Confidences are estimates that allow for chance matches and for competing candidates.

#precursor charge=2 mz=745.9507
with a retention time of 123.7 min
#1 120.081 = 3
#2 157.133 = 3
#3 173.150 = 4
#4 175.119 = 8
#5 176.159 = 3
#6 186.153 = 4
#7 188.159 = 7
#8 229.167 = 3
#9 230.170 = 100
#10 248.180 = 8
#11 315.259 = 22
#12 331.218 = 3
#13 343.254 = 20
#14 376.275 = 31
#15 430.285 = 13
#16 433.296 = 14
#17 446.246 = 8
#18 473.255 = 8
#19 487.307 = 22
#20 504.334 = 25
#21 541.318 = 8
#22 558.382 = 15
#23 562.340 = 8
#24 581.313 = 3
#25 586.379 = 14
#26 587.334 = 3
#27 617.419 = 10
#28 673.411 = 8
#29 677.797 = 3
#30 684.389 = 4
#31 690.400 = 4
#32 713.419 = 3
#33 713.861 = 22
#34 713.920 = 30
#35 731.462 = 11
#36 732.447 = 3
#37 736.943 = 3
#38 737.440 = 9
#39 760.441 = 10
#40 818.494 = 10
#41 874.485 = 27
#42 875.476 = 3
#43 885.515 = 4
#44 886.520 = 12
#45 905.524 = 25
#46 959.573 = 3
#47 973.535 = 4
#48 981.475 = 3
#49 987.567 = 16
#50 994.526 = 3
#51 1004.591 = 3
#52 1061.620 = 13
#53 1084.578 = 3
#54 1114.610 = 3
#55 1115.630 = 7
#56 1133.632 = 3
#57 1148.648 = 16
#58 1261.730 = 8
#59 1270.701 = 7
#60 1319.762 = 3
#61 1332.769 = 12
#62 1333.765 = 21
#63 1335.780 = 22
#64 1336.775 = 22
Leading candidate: (tmt)-LSGVSSNIQK(tmt)
Match probability: 99%
PTMs: a TMT 6/10/11-plex tag on the N-terminus and a TMT 6/10/11-plex tag on K10; Calculated monoisotopic mass: 1489.8870 Da; Precursor error: -0.1 ppm; Cleavages seen: 9 of 9; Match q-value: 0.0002; Protein: Rho GTPase-activating protein 30 (ARHGAP30, Q7Z6I6); Neutral mass: 1489.887 Da; Residues the ladder does not order: none
Ions assigned:
mz,ion
376.275,y_1
504.334,y_2
617.419,y_3
731.462,y_4
818.494,y_5
905.524,y_6
1004.591,y_7
1061.620,y_8
1148.648,y_9
343.254,b_1
430.285,b_2
487.307,b_3
586.379,b_4
673.411,b_5
760.441,b_6
874.485,b_7
987.567,b_8
1115.630,b_9
315.259,a_1
558.382,a_4
732.447,a_6
959.573,a_8
736.943,parent-H2O 2+
737.440,parent-NH3 2+
230.170,whole tag

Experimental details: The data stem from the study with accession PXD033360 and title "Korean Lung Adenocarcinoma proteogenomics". Derived from Homo sapiens. Conditions of this sample: material: lung tissue; clinical group: never-smoker lung adenocarcinoma without EGFR or ALK alteration; extract: tryptic peptides, high-pH reversed-phase fraction, global proteome; fraction: 16. enzyme=trypsin. MS2 spectra: HCD, acquired on Q Exactive.